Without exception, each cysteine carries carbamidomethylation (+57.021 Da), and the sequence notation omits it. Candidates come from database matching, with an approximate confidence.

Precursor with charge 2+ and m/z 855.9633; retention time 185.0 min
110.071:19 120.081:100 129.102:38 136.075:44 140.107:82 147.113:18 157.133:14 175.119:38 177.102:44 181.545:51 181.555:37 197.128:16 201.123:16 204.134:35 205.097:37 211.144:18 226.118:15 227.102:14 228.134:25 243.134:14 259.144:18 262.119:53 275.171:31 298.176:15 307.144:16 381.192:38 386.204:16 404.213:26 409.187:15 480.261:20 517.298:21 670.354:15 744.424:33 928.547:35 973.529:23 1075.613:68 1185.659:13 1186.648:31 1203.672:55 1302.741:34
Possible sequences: {"GFGFVQFK(+56.03)NLLEAGK": "90%"}
Modified residues: propionylation on K8
Elemental formula: C82H123N19O21
Calculated monoisotopic mass: 1709.9141 Da
Matched intensity: 62%
Cleavages seen: 12 of 14
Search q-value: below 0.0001
Source protein: RNA-binding protein 28 (RBM28, Q9NW13)
Protein positions: 155-169
Residues the ladder does not order: G1-F2, N9-L10
Ion assignments:
110.071 19 ?
120.081 100 F immonium
129.102 38 y1-H2O
136.075 44 ?
140.107 82 ?
147.113 18 y1
157.133 14 ?
175.119 38 ?
177.102 44 a2
181.545 51 ?
181.555 37 ?
197.128 16 ?
201.123 16 ?
204.134 35 y2
205.097 37 b2
211.144 18 ?
226.118 15 ?
227.102 14 ?
228.134 25 int. VQ
243.134 14 int. LE
259.144 18 ?
262.119 53 b3
275.171 31 y3
298.176 15 ?
307.144 16 ?
381.192 38 a4
386.204 16 y4-H2O
404.213 26 y4
409.187 15 b4
480.261 20 ?
517.298 21 y5
670.354 15 ?
744.424 33 y7
928.547 35 y8
973.529 23 ?
1075.613 68 y9
1185.659 13 y10-H2O
1186.648 31 y10-NH3
1203.672 55 y10
1302.741 34 y11

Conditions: Species in the dataset: Escherichia coli and Homo sapiens. The sample: strain: A549; material: cells; treatment: 4% formaldehyde fixation; dose: 1 mM labeling reagent; time: 30 min labeling; medium: Ham's F-12K with 10% FBS. Digested with trypsin. MS2 spectra: HCD, acquired on Orbitrap Eclipse.